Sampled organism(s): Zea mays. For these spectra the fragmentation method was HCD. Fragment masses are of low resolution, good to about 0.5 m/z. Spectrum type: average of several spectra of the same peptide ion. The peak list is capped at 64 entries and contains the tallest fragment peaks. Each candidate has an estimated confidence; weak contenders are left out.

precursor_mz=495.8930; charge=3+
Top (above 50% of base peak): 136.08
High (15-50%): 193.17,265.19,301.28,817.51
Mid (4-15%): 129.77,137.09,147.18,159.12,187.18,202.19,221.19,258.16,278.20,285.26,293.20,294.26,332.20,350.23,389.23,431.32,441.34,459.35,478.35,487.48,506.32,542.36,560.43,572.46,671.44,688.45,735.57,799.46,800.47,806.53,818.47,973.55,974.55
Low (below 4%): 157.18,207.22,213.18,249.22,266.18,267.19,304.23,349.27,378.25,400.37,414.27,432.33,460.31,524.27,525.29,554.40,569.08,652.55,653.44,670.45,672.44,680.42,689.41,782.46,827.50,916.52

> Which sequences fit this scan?
YEGYGVEQEHFK (0.99)

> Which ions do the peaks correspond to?
imm Y = 136.08, y1 = 147.18, a2 = 265.19, b2 = 293.20, y2 = 294.26, b3-H2O = 332.20, b3 = 350.23, y3-NH3 = 414.27, y3 = 431.32, y3 isotope = 432.33, y8++ = 487.48, y5 = 688.45, y5 isotope = 689.41, y6-H2O = 799.46, y6 = 817.51, y6 isotope = 818.47, y7 = 916.52, y8 = 973.55, y8 isotope = 974.55

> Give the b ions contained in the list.
b2 and b3.

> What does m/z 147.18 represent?
Peak m/z 147.18 -> y1: the last residue (K), charge 1+.

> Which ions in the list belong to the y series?
y1, y2, y3, y5, y6, y7 and y8.